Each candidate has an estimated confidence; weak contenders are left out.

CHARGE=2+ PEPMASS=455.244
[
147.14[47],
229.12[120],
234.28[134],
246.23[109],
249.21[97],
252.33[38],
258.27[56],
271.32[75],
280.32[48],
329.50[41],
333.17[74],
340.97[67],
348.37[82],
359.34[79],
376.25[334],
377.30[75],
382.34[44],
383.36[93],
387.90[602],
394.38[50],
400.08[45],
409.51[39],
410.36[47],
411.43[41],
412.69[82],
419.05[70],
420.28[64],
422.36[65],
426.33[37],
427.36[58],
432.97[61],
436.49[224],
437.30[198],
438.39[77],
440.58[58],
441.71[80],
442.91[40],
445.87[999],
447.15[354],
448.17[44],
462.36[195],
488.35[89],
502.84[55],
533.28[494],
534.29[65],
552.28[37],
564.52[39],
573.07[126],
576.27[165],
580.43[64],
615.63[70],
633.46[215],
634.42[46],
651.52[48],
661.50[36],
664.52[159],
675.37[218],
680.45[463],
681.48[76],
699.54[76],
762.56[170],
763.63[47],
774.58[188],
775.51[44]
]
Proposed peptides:
1. FTQLC(pam)VK: more likely than not, 75%
Observed mass: 908.473 Da
Fragment matches:
445.87,prec-H2O(2+)
533.28,y4
447.15,prec-NH3(2+)
462.36,a4
762.56,y6
664.52,b5
246.23,y2
249.21,b2
359.34,b3-H2O
534.29,y4 M+1
147.14,y1
661.50,y5

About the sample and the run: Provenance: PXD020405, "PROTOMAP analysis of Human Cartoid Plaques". Material from Homo sapiens was analysed. Experimental condition: material: carotid atherosclerotic plaque tissue; clinical group: carotid atherosclerosis; method: SDS-PAGE in-gel tryptic digest, label-free LC-MS/MS; fraction: gel band 8. The digest was prepared with trypsin. Fragmentation was carried out by CID. Fragments were measured at unit resolution, so match them within 0.5 m/z.